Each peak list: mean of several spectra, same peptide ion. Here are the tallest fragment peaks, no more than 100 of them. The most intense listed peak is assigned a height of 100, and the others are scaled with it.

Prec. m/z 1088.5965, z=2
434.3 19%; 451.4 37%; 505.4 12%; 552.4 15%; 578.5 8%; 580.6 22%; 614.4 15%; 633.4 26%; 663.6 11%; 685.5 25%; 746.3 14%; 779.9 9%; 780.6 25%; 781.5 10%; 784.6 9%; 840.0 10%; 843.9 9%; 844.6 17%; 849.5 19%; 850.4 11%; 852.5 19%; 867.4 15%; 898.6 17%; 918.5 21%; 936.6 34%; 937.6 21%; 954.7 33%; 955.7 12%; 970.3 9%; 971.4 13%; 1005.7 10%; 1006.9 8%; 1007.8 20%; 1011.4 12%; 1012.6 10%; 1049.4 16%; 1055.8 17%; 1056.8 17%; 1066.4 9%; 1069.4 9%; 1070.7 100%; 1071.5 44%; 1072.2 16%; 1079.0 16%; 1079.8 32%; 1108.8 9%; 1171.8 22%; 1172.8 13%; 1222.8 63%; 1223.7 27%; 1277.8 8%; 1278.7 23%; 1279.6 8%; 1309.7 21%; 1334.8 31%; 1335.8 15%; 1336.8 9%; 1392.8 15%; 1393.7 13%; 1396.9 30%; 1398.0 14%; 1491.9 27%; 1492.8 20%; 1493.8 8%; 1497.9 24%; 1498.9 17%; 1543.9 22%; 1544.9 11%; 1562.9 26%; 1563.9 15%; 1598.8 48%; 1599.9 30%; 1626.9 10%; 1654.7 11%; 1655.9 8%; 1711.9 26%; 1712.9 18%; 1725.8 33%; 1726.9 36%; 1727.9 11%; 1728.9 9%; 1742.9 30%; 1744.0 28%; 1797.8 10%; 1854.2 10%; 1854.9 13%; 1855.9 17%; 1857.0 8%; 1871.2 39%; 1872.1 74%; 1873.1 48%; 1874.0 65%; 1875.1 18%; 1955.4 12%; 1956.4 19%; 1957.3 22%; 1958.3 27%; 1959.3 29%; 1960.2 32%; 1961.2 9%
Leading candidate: [+304.2054]-EAQFSSPNLNVAYK[+304.2054] (prob. 0.99)
Mods: an iTRAQ 8-plex tag on the N-terminus and an iTRAQ 8-plex tag on K14 | Formula: C84[13C]14H154N24[15N]2O29 | Calculated monoisotopic mass: 2175.1785 Da | Cleavages seen: 11 of 13 | Protein: Magnesium-chelatase subunit ChlH, chloroplastic (CHLH, Q9FNB0) | Species: Arabidopsis thaliana | Order taken from the database: P7-L9
Ion assignments: 1222.8 y8; 451.4 y1; 1726.9 b13 iso1; 936.6 b6-H2O; 954.7 b6; 1725.8 b13; 1079.8 precursor-H2O^2; 1742.9 y13; 1396.9 y10; 1744.0 y13 iso1; 1223.7 y8 iso1; 1491.9 b11; 633.4 b3; 1562.9 b12; 685.5 y3; 780.6 b4; 1278.7 b9; 1543.9 y11; 1309.7 y9; 937.6 b6-H2O iso1; 1492.8 b11 iso1; 434.3 b1; 849.5 b5-H2O; 898.6 y5; 1392.8 b10; 614.4 y2; 867.4 b5; 1563.9 b12 iso1; 1398.0 y10 iso1; 1393.7 b10 iso1; 505.4 b2; 955.7 b6 iso1; 781.5 b4 iso1; 784.6 y4; 1279.6 b9 iso1

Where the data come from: The sample material stems from Arabidopsis thaliana. How were the ions fragmented? By CID. Fragment tolerance: 0.5 m/z.